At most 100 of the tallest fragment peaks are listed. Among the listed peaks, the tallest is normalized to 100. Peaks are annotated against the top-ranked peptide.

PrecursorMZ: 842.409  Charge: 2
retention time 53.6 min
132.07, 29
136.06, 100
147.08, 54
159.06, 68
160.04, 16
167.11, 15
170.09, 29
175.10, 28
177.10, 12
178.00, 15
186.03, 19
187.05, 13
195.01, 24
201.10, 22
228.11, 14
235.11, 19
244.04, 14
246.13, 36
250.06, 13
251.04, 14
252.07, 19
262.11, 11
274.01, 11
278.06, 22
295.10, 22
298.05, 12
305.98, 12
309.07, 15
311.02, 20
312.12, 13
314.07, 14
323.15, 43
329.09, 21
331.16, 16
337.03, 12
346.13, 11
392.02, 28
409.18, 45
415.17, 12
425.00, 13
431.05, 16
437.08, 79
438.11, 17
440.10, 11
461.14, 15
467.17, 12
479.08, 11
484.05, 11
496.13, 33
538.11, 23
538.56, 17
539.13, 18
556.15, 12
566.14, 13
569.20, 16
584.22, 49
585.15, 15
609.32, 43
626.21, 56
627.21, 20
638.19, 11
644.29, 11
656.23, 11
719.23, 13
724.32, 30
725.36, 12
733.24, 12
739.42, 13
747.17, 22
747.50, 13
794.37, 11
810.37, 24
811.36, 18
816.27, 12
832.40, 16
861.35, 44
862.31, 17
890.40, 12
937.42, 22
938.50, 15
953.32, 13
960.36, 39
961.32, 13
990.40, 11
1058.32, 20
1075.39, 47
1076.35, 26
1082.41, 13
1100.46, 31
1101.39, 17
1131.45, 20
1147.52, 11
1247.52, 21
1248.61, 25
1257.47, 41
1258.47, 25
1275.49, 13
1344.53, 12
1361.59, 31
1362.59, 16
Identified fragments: immonium Y at 136.06, b4+ at 437.08, y1+ at 147.08, b5+ at 584.22, b9+ at 1075.39, y3+ at 409.18, b7+ at 861.35, b3+ at 323.15, y5+ at 609.32, b11-H2O+ at 1257.47, b8+ at 960.36, y2+ at 246.13, y4+ at 496.13, y11+ at 1361.59, y9+ at 1100.46, y6+ at 724.32, b9+ M+1 at 1076.35, b6+ at 747.17, y8+ at 937.42, a3+ at 295.10, y10+ at 1247.52, b2+ at 186.03, b7+ M+1 at 862.31, y9+ M+1 at 1101.39, b4+ M+1 at 438.11, y11+ M+1 at 1362.59, b5+ M+1 at 585.15, y8+ M+1 at 938.50, y2-H2O+ at 228.11, b11+ at 1275.49, a6+ at 719.23, b8+ M+1 at 961.32, b5-H2O+ at 566.14, a5+ at 556.15, y6+ M+1 at 725.36
Best candidate: (+57.02)-AGHNFYNVDLSYVK
Conf.: 70%
Other contenders: none found
Neutral mass: 1682.803 Da

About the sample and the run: For digestion, trypsin was used. MS/MS fragmentation: HCD. Expect fragment mass errors of up to 0.5 m/z.